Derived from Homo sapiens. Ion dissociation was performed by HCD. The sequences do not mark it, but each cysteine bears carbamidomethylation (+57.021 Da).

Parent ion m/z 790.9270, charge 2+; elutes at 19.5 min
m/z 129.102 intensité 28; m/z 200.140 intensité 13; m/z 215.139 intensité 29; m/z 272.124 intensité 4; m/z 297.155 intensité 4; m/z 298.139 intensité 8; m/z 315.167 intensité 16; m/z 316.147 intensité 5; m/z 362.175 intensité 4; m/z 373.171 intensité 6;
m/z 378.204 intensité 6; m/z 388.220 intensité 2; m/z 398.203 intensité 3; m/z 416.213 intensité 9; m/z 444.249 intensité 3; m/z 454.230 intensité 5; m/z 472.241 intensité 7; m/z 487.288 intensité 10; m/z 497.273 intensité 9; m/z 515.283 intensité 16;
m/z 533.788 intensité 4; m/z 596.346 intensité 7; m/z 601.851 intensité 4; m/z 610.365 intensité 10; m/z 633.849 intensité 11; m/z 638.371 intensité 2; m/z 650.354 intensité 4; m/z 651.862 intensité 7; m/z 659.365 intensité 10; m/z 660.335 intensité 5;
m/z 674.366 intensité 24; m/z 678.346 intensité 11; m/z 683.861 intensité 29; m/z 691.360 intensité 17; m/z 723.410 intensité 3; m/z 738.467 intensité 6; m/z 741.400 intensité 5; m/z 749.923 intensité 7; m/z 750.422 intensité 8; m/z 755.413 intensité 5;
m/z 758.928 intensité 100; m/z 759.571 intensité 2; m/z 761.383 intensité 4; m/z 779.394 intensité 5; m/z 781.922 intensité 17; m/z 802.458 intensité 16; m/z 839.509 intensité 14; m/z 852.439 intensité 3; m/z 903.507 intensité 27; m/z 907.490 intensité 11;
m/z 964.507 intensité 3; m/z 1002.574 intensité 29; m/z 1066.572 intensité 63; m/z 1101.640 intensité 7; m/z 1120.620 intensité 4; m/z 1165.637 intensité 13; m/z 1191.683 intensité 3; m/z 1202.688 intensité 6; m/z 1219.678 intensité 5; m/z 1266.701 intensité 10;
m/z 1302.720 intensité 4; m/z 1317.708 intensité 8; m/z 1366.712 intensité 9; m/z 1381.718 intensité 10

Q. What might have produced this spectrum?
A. AKDTVYTKGRVM(+15.99)PV [firm]

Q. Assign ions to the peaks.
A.
215.139,y2
362.175,y3
674.366,y6
802.458,y7
903.507,y8
1066.572,y9
533.788,y9^2
1165.637,y10
1266.701,y11
633.849,y11^2
1381.718,y12
691.360,y12^2
755.413,y13^2
200.140,b2
315.167,b3
416.213,b4
515.283,b5
678.346,b6
779.394,b7
907.490,b8
964.507,b9
1120.620,b10
1219.678,b11
1366.712,b12
683.861,b12^2
610.365,y6-CH4SO
738.467,y7-CH4SO
839.509,y8-CH4SO
1002.574,y9-CH4SO
1101.640,y10-CH4SO
1202.688,y11-CH4SO
601.851,y11-CH4SO^2
1317.708,y12-CH4SO
659.365,y12-CH4SO^2
723.410,y13-CH4SO^2
297.155,b3-H2O
298.139,b3-NH3
398.203,b4-H2O
497.273,b5-H2O
660.335,b6-H2O
761.383,b7-H2O
1302.720,b12-CH4SO
388.220,a4
487.288,a5
650.354,a6
1191.683,a11
758.928,precursor-CH4SO^2
781.922,precursor-H2O^2
444.249,internal KDTV

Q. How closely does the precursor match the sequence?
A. Calculated m/z: 790.9269; error: +0.1 ppm.